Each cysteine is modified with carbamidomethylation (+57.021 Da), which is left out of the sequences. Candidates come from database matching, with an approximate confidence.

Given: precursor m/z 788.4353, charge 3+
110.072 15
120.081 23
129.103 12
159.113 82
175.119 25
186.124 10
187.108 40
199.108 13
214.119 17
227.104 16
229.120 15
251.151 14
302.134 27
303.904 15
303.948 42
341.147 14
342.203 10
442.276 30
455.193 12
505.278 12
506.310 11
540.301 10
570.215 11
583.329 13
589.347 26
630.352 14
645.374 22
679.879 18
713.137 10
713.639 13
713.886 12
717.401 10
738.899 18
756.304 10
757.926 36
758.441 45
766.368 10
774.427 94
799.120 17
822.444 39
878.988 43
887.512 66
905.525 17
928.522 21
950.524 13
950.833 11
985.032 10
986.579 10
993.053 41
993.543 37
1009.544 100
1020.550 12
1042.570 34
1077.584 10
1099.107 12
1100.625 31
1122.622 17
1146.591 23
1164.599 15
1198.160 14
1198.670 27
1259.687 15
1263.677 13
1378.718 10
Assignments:
y1 +R 175.119
y4 +PAV 442.276
y5 +F 589.347
y6 +Q 717.401
y7 +G 774.427
y8 +L 887.512
y9 +V 986.579
y10 +N 1100.625
b5 645.374
b7 +LF 905.525
b8 +D 1020.550
b9 +G 1077.584
b10 +S 1164.599
b11 +V 1263.677
b13(2+) +NV 738.899
b10-H2O 1146.591
internal-DIL 342.203
imm(F) 120.081
Peptide call: RDILFLFDGSVNVLGQFPAVR [secure, 99%]
Mods: none; Formula: C110H171N29O29; Monoisotopic mass: 2362.2798 Da; Organism: Mus musculus; Measured neutral mass: 2362.284 Da; Order taken from the database: R1-F5, L6-F7, P18-V20

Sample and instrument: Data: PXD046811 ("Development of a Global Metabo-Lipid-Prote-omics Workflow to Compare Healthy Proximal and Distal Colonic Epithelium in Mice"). The sample was taken from Mus musculus. Recorded for this sample: genotype: wild type; health: healthy. Digestion: trypsin. The mass spectrometer used was Q Exactive HF-X, with HCD as the fragmentation method.